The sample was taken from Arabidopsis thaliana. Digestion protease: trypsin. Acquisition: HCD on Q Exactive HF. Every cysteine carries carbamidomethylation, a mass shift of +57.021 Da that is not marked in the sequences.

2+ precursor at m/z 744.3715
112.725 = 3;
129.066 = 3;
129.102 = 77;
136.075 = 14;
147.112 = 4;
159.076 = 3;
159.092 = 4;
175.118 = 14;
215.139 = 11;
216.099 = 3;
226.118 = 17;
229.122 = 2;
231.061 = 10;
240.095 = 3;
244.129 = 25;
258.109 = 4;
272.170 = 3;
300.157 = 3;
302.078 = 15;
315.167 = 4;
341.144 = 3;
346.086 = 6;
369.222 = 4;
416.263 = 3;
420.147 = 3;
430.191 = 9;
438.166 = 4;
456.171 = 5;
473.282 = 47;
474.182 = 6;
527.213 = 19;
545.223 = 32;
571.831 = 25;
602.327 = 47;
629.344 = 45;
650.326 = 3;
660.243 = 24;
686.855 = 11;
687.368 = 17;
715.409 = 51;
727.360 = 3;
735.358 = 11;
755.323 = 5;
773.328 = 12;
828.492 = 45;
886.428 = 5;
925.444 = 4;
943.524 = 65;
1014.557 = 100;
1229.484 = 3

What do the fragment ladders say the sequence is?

The precursor at m/z 744.3715, charge 2+, has a neutral mass of 1486.728 Da.

Series: y; read from: C-terminus; start: water plus a proton (19.018):
y1 175.118: +156.100 = R
y 416.263: +241.145 = maybe L/I + Q; order not shown
y 473.282: +57.019 = G
y 602.327: +129.045 = E
y 715.409: +113.082 = L/I
y 828.492: +113.083 = L/I
y 943.524: +115.032 = D
y 1014.557: +71.033 = A
Going from the last y ion to the whole peptide (MH+): 473.18 = a gap, left open

b series from the N-terminal end, starting value H+ (1.007):
b2 231.061: +230.054 = a mass that would fit D + D
b3 346.086: +115.025 = D
b4 474.182: +128.096 = K
b5 545.223: +71.041 = A
b6 660.243: +115.020 = D
b7 773.328: +113.085 = L/I
b8 886.428: +113.100 = L/I

Partial sequence: <230.054>DKADLLEG<241.145>R. Each L may be isoleucine.

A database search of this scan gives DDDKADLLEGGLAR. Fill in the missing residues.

Gap 230.054 -> DD (230.054)
Gap 241.145 -> GLA (241.143)
Peptide mass: 1486.726 Da (calculated).

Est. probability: 99%
Interpreted peaks:
y1 175.118
b2 231.061
internal DK 244.129
internal ADL 300.157
internal DKA 315.167
b3 346.086
y4 416.263
internal DDKA 430.191
b4-H2O 456.171
y5 473.282
b4 474.182
b5-H2O 527.213
b5 545.223
y11++ 571.831
y6 602.327
y12++ 629.344
b6 660.243
y13++ 686.855
y7 715.409
precursor-H2O++ 735.358
b7-H2O 755.323
b7 773.328
y8 828.492
b8 886.428
y9 943.524
y10 1014.557